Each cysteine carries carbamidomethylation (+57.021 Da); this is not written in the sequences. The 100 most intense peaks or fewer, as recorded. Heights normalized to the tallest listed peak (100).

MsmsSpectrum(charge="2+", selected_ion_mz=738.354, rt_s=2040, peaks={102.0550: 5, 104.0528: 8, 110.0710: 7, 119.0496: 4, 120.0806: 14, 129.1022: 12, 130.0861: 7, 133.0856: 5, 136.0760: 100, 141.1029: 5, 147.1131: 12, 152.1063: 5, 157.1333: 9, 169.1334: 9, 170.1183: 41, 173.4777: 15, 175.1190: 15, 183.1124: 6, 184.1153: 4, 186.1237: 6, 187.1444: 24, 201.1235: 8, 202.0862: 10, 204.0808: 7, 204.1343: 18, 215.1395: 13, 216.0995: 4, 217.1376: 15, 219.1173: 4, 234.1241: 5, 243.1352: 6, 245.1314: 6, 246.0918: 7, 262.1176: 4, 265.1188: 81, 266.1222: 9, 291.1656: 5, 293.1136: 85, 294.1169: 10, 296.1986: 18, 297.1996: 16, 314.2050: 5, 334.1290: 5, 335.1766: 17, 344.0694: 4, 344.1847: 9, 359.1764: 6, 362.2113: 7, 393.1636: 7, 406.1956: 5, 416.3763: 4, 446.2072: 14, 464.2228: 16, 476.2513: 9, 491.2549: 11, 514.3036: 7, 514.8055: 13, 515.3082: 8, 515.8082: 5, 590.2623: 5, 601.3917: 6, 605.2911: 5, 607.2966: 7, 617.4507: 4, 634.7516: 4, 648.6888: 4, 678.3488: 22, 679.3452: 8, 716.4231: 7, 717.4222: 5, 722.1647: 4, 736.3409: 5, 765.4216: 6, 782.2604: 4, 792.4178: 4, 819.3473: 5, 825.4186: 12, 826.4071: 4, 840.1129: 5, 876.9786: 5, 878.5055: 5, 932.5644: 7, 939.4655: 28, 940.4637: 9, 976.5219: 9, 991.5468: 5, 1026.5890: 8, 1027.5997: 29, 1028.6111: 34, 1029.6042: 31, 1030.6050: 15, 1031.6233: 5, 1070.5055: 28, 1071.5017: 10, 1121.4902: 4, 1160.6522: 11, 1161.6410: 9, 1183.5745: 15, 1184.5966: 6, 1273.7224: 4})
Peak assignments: 147.1131 -> y1; 204.1343 -> y2; 335.1766 -> y3; 464.2228 -> y4; 678.3488 -> y5; 825.4186 -> y6; 939.4655 -> y7; 1070.5055 -> y8; 1183.5745 -> y9; 293.1136 -> b2; 406.1956 -> b3; 129.1022 -> y1-H2O; 130.0861 -> y1-NH3; 186.1237 -> y2-H2O; 446.2072 -> y4-H2O; 265.1188 -> a2; 215.1395 -> int EI-CO; 217.1376 -> int IM-CO; 234.1241 -> int NF-CO; 243.1352 -> int EI; 245.1314 -> int IM; 246.0918 -> int MN; 262.1176 -> int NF; 344.1847 -> int K(+86.04)E; 359.1764 -> int IMN; 476.2513 -> int NFK(+86.04); 605.2911 -> int NFK(+86.04)E; 102.0550 -> E immonium; 104.0528 -> M immonium; 120.0806 -> F immonium; 136.0760 -> Y immonium; 266.1222 -> a2 iso1; 294.1169 -> b2 iso1; 940.4637 -> y7 iso1; 1071.5017 -> y8 iso1
Candidate: YEIMNFK(+86.04)EMGK
Posterior probability: 0.90
Calculated monoisotopic mass: 1474.6836 Da; Intensity explained: 52%; Cleavages seen: 9 of 10; Source protein: Metabotropic glutamate receptor 5 (Grm5, Q3UVX5); Location: 465-475; Precursor neutral mass: 1474.693 Da; Stretches of unproven order: Y1-E2

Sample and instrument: Source species: Mus musculus. Protease: trypsin. The peptide ions were fragmented by HCD; the mass spectrometer was Q Exactive Plus.